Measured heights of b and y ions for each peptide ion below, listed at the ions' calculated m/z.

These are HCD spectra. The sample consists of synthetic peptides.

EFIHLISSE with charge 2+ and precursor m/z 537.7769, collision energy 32
1) 148.060 : 100.0 "y1"
2) 235.092 : 69.0 "y2"
3) 322.124 : 13.0 "y3"
4) 527.261 : 34.0 "b4"
5) 640.345 : 54.0 "b5"
6) 753.429 : 25.0 "b6"

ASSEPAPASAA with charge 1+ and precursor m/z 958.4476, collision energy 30
1) 159.076 : 7.0 "b2"
2) 416.214 : 100.0 "y5"
3) 472.204 : 12.0 "b5"
4) 543.241 : 57.0 "b6"
5) 640.294 : 8.0 "b7"
6) 711.331 : 16.0 "b8"
7) 798.363 : 11.0 "b9"
8) 869.400 : 17.0 "b10"

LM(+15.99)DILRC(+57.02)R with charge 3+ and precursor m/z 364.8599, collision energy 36
1) 175.119 : 17.0 "y1"
2) 246.129 : 3.0 "y3^2"
3) 261.127 : 1.0 "b2"
4) 302.671 : 15.0 "y4^2"
5) 335.150 : 18.0 "y2"
6) 359.213 : 100.0 "y5^2"
7) 376.154 : 3.0 "b3"
8) 416.727 : 26.0 "y6^2"
9) 490.244 : 2.0 "y7^2"
10) 491.251 : 2.0 "y3"
11) 604.335 : 3.0 "y4"

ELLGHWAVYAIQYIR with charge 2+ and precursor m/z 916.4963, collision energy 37
1) 175.119 : 21.0 "y1"
2) 243.134 : 13.0 "b2"
3) 288.203 : 4.0 "y2"
4) 451.266 : 7.0 "y3"
5) 550.298 : 20.0 "b5"
6) 579.325 : 11.0 "y4"
7) 691.367 : 4.0 "b12^2"
8) 692.409 : 11.0 "y5"
9) 710.380 : 5.0 "y11^2"
10) 736.378 : 8.0 "b6"
11) 763.446 : 20.0 "y6"
12) 807.415 : 11.0 "b7"
13) 906.483 : 4.0 "b8"
14) 926.509 : 50.0 "y7"
15) 1025.578 : 45.0 "y8"
16) 1069.547 : 1.0 "b9"
17) 1096.615 : 100.0 "y9"
18) 1140.584 : 4.0 "b10"
19) 1282.694 : 82.0 "y10"
20) 1419.753 : 8.0 "y11"
21) 1476.775 : 13.0 "y12"

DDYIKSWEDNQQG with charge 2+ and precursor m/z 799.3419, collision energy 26
1) 204.098 : 40.0 "y2"
2) 231.061 : 16.0 "b2"
3) 332.156 : 13.0 "y3"
4) 394.124 : 100.0 "b3"
5) 446.199 : 6.0 "y4"
6) 507.209 : 37.0 "b4"
7) 633.767 : 8.0 "b10^2"
8) 635.304 : 6.0 "b5"
9) 697.797 : 28.0 "b11^2"
10) 722.336 : 14.0 "b6"
11) 761.826 : 12.0 "b12^2"
12) 908.415 : 11.0 "b7"
13) 1037.457 : 20.0 "b8"
14) 1091.475 : 22.0 "y9"
15) 1152.484 : 14.0 "b9"
16) 1204.559 : 8.0 "y10"
17) 1266.527 : 9.0 "b10"
18) 1394.586 : 10.0 "b11"

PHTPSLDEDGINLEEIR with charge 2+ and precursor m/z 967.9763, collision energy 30
1) 175.119 : 4.0 "y1"
2) 235.119 : 100.0 "b2"
3) 288.203 : 7.0 "y2"
4) 336.167 : 16.0 "b3"
5) 417.246 : 3.0 "y3"
6) 546.288 : 3.0 "y4"
7) 773.415 : 5.0 "y6"
8) 800.397 : 7.0 "y14^2"
9) 850.921 : 6.0 "y15^2"
10) 919.450 : 5.0 "y16^2"
11) 943.521 : 24.0 "y8"
12) 992.432 : 2.0 "b9"
13) 1058.548 : 5.0 "y9"
14) 1187.590 : 12.0 "y10"
15) 1302.617 : 9.0 "y11"
16) 1415.701 : 3.0 "y12"
17) 1502.733 : 5.0 "y13"
18) 1599.786 : 39.0 "y14"
19) 1700.834 : 10.0 "y15"

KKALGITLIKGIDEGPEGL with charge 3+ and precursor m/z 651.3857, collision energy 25
1) 129.102 : 9.0 "b2^2"
2) 132.102 : 23.0 "y1"
3) 189.123 : 52.0 "y2"
4) 257.197 : 2.0 "b2"
5) 318.166 : 1.0 "y3"
6) 356.739 : 3.0 "b7^2"
7) 413.281 : 6.0 "b8^2"
8) 415.219 : 14.0 "y4"
9) 441.318 : 3.0 "b4"
10) 469.823 : 5.0 "b9^2"
11) 472.240 : 10.0 "y5"
12) 498.340 : 1.0 "b5"
13) 533.871 : 17.0 "b10^2"
14) 562.382 : 3.0 "b11^2"
15) 611.424 : 5.0 "b6"
16) 618.924 : 19.0 "b12^2"
17) 676.437 : 17.0 "b13^2"
18) 712.472 : 2.0 "b7"
19) 716.310 : 6.0 "y7"
20) 740.958 : 29.0 "b14^2"
21) 769.469 : 87.0 "b15^2"
22) 817.996 : 8.0 "b16^2"
23) 825.556 : 6.0 "b8"
24) 882.517 : 100.0 "b17^2"
25) 886.415 : 3.0 "y9"
26) 911.028 : 51.0 "b18^2"
27) 938.640 : 10.0 "b9"
28) 1014.510 : 4.0 "y10"
29) 1127.594 : 2.0 "y11"

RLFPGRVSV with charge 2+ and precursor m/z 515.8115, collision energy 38
1) 118.086 : 36.0 "y1"
2) 205.118 : 61.0 "y2"
3) 270.192 : 15.0 "b2"
4) 286.171 : 4.0 "b5^2"
5) 307.685 : 10.0 "y6^2"
6) 364.222 : 80.0 "b6^2"
7) 413.756 : 11.0 "b7^2"
8) 417.261 : 100.0 "b3"
9) 457.272 : 29.0 "b8^2"
10) 517.309 : 7.0 "y5"
11) 571.335 : 38.0 "b5"
12) 614.362 : 100.0 "y6"
13) 761.430 : 76.0 "y7"
14) 874.515 : 65.0 "y8"

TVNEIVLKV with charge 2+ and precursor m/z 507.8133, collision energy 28
1) 118.086 : 4.0 "y1"
2) 201.123 : 46.0 "b2"
3) 246.181 : 23.0 "y2"
4) 315.166 : 6.0 "b3"
5) 359.265 : 16.0 "y3"
6) 407.755 : 2.0 "y7^2"
7) 444.209 : 9.0 "b4"
8) 449.274 : 1.0 "b8^2"
9) 458.334 : 16.0 "y4"
10) 557.293 : 5.0 "b5"
11) 571.418 : 14.0 "y5"
12) 656.361 : 5.0 "b6"
13) 700.460 : 10.0 "y6"
14) 769.445 : 2.0 "b7"
15) 814.503 : 100.0 "y7"
16) 913.572 : 3.0 "y8"

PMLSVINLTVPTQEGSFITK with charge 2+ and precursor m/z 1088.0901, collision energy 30
1) 147.113 : 3.0 "y1"
2) 229.101 : 34.0 "b2"
3) 248.160 : 9.0 "y2"
4) 342.185 : 29.0 "b3"
5) 429.217 : 26.0 "b4"
6) 528.285 : 24.0 "b5"
7) 641.369 : 14.0 "b6"
8) 652.366 : 13.0 "y6"
9) 755.412 : 15.0 "b7"
10) 781.409 : 9.0 "y7"
11) 868.496 : 13.0 "b8"
12) 909.468 : 3.0 "y8"
13) 1107.568 : 100.0 "y10"
14) 1206.636 : 12.0 "y11"
15) 1307.684 : 28.0 "y12"
16) 1420.768 : 10.0 "y13"
17) 1534.811 : 15.0 "y14"
18) 1647.895 : 4.0 "y15"

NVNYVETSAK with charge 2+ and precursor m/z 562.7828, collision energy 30
1) 147.113 : 2.0 "y1"
2) 214.119 : 41.0 "b2"
3) 218.150 : 2.0 "y2"
4) 305.182 : 5.0 "y3"
5) 328.162 : 11.0 "b3"
6) 406.230 : 12.0 "y4"
7) 491.225 : 4.0 "b4"
8) 535.272 : 19.0 "y5"
9) 634.341 : 29.0 "y6"
10) 797.404 : 27.0 "y7"
11) 911.447 : 100.0 "y8"
12) 1010.515 : 3.0 "y9"

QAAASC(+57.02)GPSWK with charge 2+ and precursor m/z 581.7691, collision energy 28
1) 147.113 : 17.0 "y1"
2) 200.103 : 31.0 "b2"
3) 271.140 : 20.0 "b3"
4) 333.192 : 13.0 "y2"
5) 342.177 : 3.0 "b4"
6) 367.668 : 4.0 "y6^2"
7) 411.184 : 14.0 "y7^2"
8) 420.224 : 3.0 "y3"
9) 446.703 : 11.0 "y8^2"
10) 482.221 : 10.0 "y9^2"
11) 517.277 : 17.0 "y4"
12) 517.740 : 2.0 "y10^2"
13) 574.298 : 45.0 "y5"
14) 734.329 : 47.0 "y6"
15) 821.361 : 100.0 "y7"
16) 892.398 : 49.0 "y8"
17) 963.435 : 80.0 "y9"
18) 1034.472 : 12.0 "y10"

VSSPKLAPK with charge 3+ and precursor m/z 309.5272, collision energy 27
1) 147.113 : 9.0 "y1"
2) 187.108 : 4.0 "b2"
3) 244.166 : 33.0 "y2"
4) 278.694 : 3.0 "y5^2"
5) 315.203 : 13.0 "y3"
6) 327.221 : 100.0 "y6^2"
7) 370.737 : 28.0 "y7^2"
8) 414.253 : 43.0 "y8^2"
9) 428.287 : 18.0 "y4"
10) 556.382 : 12.0 "y5"
11) 653.434 : 44.0 "y6"
12) 740.466 : 1.0 "y7"

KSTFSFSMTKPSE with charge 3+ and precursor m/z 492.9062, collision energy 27
1) 148.060 : 100.0 "y1"
2) 235.092 : 3.0 "y2"
3) 276.145 : 3.0 "b5^2"
4) 281.148 : 3.0 "y5^2"
5) 332.145 : 55.0 "y3"
6) 346.668 : 11.0 "y6^2"
7) 390.184 : 8.0 "y7^2"
8) 393.195 : 6.0 "b7^2"
9) 460.240 : 19.0 "y4"
10) 464.250 : 9.0 "b4"
11) 551.282 : 48.0 "b5"
12) 561.288 : 80.0 "y5"
13) 692.328 : 43.0 "y6"
14) 698.351 : 53.0 "b6"
15) 779.360 : 43.0 "y7"
16) 785.383 : 28.0 "b7"
17) 916.423 : 3.0 "b8"